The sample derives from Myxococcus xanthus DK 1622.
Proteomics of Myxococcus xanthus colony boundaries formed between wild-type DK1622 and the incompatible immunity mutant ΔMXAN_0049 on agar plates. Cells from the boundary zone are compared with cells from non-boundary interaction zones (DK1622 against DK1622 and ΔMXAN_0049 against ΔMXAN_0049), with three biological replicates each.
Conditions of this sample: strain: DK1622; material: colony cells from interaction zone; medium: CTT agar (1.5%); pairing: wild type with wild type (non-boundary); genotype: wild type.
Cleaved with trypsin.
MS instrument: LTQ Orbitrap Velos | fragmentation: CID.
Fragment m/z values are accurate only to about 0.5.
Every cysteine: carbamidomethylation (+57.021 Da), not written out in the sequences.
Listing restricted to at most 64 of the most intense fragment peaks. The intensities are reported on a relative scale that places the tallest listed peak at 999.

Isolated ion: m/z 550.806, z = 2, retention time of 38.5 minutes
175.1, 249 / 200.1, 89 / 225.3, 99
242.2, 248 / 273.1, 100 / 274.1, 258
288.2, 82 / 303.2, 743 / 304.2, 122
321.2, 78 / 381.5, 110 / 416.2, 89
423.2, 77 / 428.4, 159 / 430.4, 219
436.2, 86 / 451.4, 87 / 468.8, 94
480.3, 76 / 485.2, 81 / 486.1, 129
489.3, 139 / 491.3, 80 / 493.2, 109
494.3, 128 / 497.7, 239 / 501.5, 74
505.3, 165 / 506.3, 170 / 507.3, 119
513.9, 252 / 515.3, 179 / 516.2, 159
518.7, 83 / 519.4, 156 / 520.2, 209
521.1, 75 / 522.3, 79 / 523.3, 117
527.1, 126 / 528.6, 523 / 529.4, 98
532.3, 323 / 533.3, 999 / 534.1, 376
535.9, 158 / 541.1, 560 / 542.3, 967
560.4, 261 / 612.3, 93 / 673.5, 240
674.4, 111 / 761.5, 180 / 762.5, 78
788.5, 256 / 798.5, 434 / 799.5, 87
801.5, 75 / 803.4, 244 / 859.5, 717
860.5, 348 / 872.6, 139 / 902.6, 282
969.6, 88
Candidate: LQADIAADKR, 0.99
Mods: none; Molecular formula: C46H81N15O16; Calculated monoisotopic mass: 1099.5986 Da; Measured neutral mass: 1099.597 Da; Termini: one end was not made by the enzyme; Stretches of unproven order: A7-D8
Fragment matches:
mz,ion
175.1,y1
242.2,b2
303.2,y2
430.4,y8++
489.3,y4
494.3,y9++
523.3,b5-H2O
542.3,precursor-H2O++
560.4,y5
612.3,b6
673.5,y6
674.4,y6 iso1
788.5,y7
798.5,b8
799.5,b8 iso1
859.5,y8
860.5,y8 iso1